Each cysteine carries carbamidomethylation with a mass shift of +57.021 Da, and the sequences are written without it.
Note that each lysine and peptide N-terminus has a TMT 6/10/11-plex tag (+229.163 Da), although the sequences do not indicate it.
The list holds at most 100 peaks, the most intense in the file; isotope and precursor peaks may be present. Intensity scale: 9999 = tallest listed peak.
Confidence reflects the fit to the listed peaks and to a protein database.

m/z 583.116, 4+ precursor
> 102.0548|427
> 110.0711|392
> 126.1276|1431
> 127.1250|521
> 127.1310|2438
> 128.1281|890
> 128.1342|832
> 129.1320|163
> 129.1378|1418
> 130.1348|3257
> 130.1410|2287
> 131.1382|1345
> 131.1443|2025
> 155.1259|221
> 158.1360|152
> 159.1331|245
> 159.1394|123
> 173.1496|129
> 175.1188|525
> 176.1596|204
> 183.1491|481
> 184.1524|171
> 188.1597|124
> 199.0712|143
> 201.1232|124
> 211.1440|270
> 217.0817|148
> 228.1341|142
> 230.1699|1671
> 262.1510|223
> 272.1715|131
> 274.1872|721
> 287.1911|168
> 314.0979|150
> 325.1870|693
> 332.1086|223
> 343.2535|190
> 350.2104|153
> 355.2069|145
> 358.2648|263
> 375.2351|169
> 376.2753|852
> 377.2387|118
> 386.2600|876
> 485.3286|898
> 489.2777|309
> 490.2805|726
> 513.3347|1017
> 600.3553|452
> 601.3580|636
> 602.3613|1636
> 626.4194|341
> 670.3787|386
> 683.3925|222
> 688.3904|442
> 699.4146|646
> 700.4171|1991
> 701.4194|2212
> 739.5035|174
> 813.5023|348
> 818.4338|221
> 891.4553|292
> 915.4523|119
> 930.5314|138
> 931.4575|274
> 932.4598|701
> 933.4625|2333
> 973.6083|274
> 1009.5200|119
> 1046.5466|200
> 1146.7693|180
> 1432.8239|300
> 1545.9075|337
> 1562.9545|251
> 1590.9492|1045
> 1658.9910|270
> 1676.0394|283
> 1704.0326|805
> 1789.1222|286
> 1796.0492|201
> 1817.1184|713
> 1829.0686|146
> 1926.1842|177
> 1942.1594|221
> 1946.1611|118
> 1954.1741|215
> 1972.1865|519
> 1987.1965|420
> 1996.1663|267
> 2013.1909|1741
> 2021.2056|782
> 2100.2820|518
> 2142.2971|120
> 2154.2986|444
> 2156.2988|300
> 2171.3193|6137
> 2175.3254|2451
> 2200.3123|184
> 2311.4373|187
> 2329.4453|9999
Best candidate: LSKGEMKELLHK
Confidence: very likely, 90%
PTMs: only the fixed ones
Monoisotopic mass: 2328.4374 Da
Intensity explained: 49%
From protein: Protein S100-A2 (S100A2, P29034)
Position in protein: 30-41
Neutral mass: 2328.435 Da
Order not fixed by the main ion series: S2-E5, M6-E8
Peaks accounted for: E immonium (102.0548), H immonium (110.0711), reporter (126.1276), reporter (127.1250), reporter (127.1310), reporter (128.1281), reporter (128.1342), reporter (129.1320), reporter (129.1378), reporter (130.1348), reporter (130.1410), reporter (131.1382), reporter (131.1443), intact tag (230.1699), b1 (343.2535), y1-H2O (358.2648), y1 (376.2753), y2 (513.3347), y3 (626.4194), y4 (739.5035), b5 (973.6083), a8 (1562.9545), b8 (1590.9492), a9 (1676.0394), b9 (1704.0326), a10 (1789.1222), b10 (1817.1184), a11 (1926.1842), b11 (1954.1741), y11 (1987.1965), precursor (2329.4453)

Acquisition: Organism: Homo sapiens. The sample: material: esophageal biopsy; multiplexed: Barrett's esophagus, paired adjacent normal and non-Barrett's control biopsies. Digested with trypsin. The experiment used Q Exactive HF-X as its mass spectrometer. Processing: isotope clusters collapsed and converted to charge 1; other peaks left as measured.